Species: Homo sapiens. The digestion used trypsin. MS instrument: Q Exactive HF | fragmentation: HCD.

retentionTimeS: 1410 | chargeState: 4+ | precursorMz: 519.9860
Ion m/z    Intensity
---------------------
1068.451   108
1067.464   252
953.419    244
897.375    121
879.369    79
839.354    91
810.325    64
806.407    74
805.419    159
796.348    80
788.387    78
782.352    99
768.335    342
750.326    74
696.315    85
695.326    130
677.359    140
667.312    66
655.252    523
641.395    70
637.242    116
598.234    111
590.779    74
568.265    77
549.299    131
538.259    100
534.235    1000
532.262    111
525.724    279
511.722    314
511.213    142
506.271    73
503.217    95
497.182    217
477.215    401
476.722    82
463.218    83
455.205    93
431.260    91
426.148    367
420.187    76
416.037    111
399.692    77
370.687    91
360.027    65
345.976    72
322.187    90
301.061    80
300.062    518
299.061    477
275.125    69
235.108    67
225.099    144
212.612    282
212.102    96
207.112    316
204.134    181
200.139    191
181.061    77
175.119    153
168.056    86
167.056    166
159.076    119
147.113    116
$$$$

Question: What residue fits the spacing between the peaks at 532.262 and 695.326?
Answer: The distance between the peaks is 163.064, which fits the residue mass of tyrosine (Y), 163.063.

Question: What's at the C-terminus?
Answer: K = lysine.

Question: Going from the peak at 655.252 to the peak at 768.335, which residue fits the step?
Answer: Subtraction gives 113.083, which matches the residue mass of leucine or isoleucine (L/I) (113.084).

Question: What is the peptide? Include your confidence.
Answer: {"TGVHHYSGNNIELGTAC(cys)GK": 0.90}

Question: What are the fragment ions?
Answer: 147.113 = y1 | 159.076 = b2 | 204.134 = y2 | 275.125 = int. HH | 426.148 = y3 | 477.215 = b9²⁺ | 497.182 = y4 | 525.724 = b10-NH3²⁺ | 532.262 = b5 | 534.235 = b10²⁺ | 590.779 = b11²⁺ | 598.234 = y5 | 637.242 = y6-H2O | 655.252 = y6 | 695.326 = b6 | 750.326 = y7-H2O | 768.335 = y7 | 782.352 = b7 | 879.369 = y8-H2O | 897.375 = y8 | 953.419 = b9 | 1067.464 = b10

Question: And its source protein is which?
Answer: Large ribosomal subunit protein eL30 (RPL30, P62888), residues 69 to 87.

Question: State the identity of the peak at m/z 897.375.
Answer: Ion y8 is the peak at m/z 897.375: the last 8 residues (ELGTACGK), charge 1+.